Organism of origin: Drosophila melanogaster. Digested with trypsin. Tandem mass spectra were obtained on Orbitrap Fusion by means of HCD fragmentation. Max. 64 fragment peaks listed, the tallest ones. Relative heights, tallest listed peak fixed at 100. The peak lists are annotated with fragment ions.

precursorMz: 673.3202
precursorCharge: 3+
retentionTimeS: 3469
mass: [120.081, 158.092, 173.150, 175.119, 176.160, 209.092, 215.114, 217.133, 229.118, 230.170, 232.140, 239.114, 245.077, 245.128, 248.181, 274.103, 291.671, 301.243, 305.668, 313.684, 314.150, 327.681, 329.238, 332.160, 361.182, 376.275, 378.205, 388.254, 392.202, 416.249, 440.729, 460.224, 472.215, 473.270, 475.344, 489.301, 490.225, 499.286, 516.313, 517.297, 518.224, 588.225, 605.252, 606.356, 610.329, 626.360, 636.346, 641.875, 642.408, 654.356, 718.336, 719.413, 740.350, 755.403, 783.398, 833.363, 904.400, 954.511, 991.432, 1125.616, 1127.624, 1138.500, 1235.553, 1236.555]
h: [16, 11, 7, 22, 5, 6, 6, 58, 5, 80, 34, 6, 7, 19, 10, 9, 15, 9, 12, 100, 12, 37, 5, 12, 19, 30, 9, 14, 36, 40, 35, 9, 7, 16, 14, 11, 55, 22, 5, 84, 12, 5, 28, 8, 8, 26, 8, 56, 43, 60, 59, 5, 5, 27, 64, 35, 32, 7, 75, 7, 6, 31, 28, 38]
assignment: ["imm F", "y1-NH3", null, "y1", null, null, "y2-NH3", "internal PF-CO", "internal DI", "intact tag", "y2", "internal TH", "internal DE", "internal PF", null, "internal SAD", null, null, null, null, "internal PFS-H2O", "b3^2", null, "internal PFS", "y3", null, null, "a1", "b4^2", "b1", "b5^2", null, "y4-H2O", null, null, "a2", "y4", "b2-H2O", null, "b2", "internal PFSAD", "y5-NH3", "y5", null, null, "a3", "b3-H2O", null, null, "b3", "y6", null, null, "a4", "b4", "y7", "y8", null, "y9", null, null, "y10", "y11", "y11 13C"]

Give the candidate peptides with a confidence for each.
(+229.16)-WTHEPFSADIDEEGR
Certainty: 99%
Lower-ranked matches: nothing close

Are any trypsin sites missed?
It has none.

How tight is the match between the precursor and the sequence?
Against the calculated m/z of 673.3200, the error is +0.4 ppm.

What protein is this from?
N-acyl-aliphatic-L-amino acid amidohydrolase (CG6738, Q8MRB5), residues 91 to 105 (other genes whose proteins hold it: 2).